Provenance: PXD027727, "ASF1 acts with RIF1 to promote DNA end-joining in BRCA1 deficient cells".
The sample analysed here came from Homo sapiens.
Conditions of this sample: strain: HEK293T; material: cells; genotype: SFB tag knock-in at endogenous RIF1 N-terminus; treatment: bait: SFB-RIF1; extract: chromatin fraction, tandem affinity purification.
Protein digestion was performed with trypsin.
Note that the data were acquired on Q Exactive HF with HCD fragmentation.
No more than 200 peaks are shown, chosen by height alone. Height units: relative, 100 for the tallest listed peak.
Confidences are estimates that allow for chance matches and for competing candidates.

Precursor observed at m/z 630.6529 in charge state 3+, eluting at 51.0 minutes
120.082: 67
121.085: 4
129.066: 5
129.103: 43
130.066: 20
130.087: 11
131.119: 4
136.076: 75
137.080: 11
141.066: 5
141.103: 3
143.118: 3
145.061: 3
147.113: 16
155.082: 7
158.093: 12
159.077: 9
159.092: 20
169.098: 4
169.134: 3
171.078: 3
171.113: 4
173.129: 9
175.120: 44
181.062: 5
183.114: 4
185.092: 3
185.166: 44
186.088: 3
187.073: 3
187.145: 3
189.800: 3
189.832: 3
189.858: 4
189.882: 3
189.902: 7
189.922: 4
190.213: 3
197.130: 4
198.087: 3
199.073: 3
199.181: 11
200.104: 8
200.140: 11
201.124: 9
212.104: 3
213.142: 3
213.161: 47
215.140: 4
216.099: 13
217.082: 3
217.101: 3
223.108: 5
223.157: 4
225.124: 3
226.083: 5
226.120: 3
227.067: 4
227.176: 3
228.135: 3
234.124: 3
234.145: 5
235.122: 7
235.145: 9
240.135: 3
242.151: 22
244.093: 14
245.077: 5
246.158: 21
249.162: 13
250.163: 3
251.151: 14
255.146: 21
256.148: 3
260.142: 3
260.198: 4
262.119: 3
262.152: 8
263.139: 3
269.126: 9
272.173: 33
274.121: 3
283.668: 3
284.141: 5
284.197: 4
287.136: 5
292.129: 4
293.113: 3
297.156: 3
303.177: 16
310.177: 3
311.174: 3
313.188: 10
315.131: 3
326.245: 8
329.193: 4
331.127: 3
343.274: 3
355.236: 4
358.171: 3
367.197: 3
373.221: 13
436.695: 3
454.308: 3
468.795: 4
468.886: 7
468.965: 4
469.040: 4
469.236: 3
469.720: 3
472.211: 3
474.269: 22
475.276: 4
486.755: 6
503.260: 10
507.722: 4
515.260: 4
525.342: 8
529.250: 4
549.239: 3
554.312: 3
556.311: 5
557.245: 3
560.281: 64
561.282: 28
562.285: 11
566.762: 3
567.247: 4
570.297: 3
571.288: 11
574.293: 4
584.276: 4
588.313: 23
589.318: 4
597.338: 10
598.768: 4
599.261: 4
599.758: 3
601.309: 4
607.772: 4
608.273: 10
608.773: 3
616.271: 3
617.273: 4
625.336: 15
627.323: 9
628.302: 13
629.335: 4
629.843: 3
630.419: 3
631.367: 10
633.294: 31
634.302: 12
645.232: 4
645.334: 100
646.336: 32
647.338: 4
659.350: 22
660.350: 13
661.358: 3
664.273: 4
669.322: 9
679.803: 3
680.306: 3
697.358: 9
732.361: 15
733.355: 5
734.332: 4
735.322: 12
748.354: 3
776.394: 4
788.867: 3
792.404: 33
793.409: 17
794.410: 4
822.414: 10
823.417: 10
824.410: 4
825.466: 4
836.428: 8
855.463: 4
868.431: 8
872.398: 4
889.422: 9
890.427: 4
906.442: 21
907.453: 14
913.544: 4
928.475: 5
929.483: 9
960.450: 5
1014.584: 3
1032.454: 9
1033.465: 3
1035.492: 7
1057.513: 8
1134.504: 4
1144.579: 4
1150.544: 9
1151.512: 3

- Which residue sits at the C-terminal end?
  Arginine [R].

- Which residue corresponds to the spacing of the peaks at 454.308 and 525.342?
  Here the gap is 71.034, a match for alanine (A) with its residue mass of 71.037.

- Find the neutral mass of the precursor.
  1888.937 Da; that is (m/z − 1.00728) times 3.

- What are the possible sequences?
  VLLQASQDENFGNTTPR (confidence 99%)

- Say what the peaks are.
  {"645.334": "y6", "120.082": "F immonium", "213.161": "b2", "175.120": "y1", "185.166": "a2", "792.404": "y7", "272.173": "y2", "646.336": "y6 isotope", "588.313": "y5", "474.269": "y4", "906.442": "y8", "255.146": "y2-NH3", "793.409": "y7 isotope", "907.453": "y8 isotope", "628.302": "y6-NH3", "373.221": "y3", "158.093": "y1-NH3", "571.288": "y5-NH3", "313.188": "internal-LQA", "627.323": "y6-H2O", "269.126": "internal-QAS-H2O", "889.422": "y8-NH3", "525.342": "b5", "326.245": "b3", "1035.492": "y9", "287.136": "internal-QAS", "121.085": "F immonium isotope", "794.410": "y7 2nd isotope", "855.463": "b8", "589.318": "y5 isotope", "567.247": "y10-NH3 2+", "890.427": "y8-NH3 isotope", "475.276": "y4 isotope", "355.236": "internal-LLQ", "647.338": "y6 2nd isotope", "454.308": "b4", "331.127": "internal-SQD", "256.148": "y2-NH3 isotope", "570.297": "y5-H2O", "566.762": "y10-H2O 2+"}

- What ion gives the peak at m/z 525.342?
  m/z 525.342 is labelled b5, which refers to the first 5 residues (VLLQA), charge 1+.

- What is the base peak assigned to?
  m/z 645.334 corresponds to y6, i.e. the last 6 residues (GNTTPR), charge 1+.

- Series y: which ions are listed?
  y1, y2, y3, y4, y5, y6, y7, y8 and y9.

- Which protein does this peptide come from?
  Nuclear pore complex protein Nup107 (NUP107, P57740), residues 32 to 48.